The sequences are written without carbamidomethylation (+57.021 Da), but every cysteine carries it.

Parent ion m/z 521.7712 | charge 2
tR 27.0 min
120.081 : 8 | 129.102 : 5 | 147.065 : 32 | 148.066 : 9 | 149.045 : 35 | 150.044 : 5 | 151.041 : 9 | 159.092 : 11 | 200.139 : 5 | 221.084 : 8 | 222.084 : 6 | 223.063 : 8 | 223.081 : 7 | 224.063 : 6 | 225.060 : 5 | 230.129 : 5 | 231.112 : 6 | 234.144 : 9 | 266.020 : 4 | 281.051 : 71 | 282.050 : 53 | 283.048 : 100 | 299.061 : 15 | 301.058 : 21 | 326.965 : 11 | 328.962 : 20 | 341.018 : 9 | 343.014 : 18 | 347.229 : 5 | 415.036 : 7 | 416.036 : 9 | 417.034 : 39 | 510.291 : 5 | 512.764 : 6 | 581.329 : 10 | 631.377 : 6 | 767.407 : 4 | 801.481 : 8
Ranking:
* QFWAYLSK | 0.90
Modified residues: none
Precursor mass error: -0.5 ppm
Intensity explained: 11%
Observed mass: 1041.528 Da
Order not fixed by the main ion series: Q1-F2, S7-K8
Assignments:
- y2 +SK, 234.144
- y3 +L, 347.229
- y4 +Y, 510.291
- y5 +A, 581.329
- y6 +W, 767.407
- y1-H2O, 129.102
- parent-H2O^2+, 512.764
- imm(F), 120.081
- imm(W), 159.092

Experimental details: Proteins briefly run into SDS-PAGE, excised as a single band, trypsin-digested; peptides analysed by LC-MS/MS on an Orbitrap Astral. Recorded for this sample: material: biological traces on historical clothing; extract: SDS-PAGE single band, trypsin digest. The sample was digested using trypsin. Run on Orbitrap Astral.